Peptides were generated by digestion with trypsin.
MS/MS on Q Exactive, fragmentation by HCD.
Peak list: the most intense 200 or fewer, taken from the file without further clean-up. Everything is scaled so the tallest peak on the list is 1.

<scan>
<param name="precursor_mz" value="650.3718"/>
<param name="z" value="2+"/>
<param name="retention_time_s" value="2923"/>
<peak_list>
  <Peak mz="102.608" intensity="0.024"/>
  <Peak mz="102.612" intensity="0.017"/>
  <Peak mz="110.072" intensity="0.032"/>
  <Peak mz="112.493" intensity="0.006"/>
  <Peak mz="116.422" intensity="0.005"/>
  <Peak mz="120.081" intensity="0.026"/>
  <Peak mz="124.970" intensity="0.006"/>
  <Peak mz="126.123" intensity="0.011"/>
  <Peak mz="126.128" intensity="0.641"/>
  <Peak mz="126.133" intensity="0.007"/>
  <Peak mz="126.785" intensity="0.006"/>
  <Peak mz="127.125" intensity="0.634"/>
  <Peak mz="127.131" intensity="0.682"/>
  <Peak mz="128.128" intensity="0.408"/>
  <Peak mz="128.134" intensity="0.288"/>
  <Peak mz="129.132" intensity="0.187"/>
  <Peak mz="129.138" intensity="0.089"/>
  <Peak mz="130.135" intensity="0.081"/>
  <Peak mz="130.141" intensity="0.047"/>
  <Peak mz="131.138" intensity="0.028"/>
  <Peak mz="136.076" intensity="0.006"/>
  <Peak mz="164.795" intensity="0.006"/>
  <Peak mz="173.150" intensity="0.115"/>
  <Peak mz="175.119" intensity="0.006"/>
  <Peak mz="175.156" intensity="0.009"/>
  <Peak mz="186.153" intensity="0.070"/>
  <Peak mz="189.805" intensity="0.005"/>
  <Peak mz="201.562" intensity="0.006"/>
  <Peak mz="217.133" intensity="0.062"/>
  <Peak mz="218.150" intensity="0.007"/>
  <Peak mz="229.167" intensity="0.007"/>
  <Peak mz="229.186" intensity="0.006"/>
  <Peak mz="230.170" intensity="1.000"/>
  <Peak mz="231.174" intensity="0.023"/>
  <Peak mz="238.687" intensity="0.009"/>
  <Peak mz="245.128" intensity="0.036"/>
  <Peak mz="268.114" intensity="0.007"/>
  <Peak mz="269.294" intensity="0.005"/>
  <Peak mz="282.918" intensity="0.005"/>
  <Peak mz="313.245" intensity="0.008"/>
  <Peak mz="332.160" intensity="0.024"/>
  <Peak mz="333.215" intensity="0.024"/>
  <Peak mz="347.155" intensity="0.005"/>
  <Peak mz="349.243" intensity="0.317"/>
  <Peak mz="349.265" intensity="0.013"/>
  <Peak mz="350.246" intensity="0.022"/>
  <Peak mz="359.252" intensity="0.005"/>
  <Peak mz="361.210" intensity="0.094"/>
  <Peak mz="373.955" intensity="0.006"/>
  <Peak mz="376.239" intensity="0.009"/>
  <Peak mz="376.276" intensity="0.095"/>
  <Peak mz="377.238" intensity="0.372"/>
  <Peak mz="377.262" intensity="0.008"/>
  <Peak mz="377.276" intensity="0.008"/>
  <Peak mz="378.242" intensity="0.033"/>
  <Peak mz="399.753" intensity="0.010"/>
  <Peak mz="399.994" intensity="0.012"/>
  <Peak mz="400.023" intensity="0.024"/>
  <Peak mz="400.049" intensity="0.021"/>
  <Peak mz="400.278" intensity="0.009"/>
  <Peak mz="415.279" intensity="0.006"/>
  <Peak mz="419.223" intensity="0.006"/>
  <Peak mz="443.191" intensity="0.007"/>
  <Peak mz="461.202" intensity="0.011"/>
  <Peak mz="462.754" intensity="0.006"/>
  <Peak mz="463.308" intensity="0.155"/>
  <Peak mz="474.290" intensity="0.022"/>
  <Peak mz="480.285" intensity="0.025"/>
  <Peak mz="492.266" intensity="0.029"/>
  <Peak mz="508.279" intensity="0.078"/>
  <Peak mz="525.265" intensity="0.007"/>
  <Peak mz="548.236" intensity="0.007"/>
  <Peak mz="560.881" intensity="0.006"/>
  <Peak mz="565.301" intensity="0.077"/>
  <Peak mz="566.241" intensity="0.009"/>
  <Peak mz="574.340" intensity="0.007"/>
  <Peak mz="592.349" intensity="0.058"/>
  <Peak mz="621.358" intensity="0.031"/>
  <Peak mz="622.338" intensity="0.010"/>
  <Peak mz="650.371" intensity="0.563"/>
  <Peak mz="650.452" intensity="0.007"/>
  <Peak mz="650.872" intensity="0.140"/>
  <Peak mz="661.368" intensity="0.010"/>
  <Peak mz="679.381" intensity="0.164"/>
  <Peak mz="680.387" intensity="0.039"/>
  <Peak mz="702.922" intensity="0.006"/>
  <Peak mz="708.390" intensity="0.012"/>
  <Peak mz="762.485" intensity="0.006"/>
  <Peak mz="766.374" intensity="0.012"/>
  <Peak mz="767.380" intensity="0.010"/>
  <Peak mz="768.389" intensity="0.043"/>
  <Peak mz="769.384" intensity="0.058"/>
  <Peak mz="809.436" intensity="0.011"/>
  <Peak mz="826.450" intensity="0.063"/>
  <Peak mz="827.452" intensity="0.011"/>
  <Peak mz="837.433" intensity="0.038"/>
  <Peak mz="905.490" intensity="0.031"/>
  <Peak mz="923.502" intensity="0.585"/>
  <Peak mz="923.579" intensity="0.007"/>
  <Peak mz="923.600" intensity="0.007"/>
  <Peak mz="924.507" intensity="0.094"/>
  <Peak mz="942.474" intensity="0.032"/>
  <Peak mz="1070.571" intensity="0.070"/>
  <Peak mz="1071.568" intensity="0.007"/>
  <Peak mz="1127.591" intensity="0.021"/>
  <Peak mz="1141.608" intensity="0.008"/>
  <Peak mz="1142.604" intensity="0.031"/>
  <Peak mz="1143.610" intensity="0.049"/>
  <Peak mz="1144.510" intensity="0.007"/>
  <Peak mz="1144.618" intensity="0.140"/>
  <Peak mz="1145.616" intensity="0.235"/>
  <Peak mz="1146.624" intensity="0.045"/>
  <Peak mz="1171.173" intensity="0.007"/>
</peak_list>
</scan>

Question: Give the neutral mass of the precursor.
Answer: With 1.00728 as the proton mass, (m/z − 1.00728) × 2 = 1298.729 Da.

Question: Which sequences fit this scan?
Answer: {"[TMT6plex]-FPFSESK[TMT6plex]": 0.99}

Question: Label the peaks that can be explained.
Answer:
ion	m/z
imm F	120.081
reporter ion	126.123
reporter ion	126.128
reporter ion	126.133
reporter ion	127.125
reporter ion	127.131
reporter ion	128.128
reporter ion	128.134
reporter ion	129.132
reporter ion	129.138
reporter ion	130.135
reporter ion	130.141
reporter ion	131.138
internal-PF-CO	217.133
tag ion	230.170
tag ion iso1	231.174
internal-PF	245.128
internal-PFS	332.160
a_1	349.243
a_1 iso1	350.246
y_1-NH3	359.252
y_1	376.276
b_1	377.238
y_1 iso1	377.276
b_1 iso1	378.242
internal-PFSE	461.202
y_2	463.308
b_2	474.290
internal-PFSES	548.236
y_3-H2O	574.340
y_3	592.349
b_3	621.358
prec 2+	650.371
prec 2+ iso1	650.872
y_4-H2O	661.368
y_4	679.381
y_4 iso1	680.387
b_4	708.390
a_5	809.436
y_5	826.450
y_5 iso1	827.452
b_5	837.433
y_6-H2O	905.490
y_6	923.502
y_6 iso1	924.507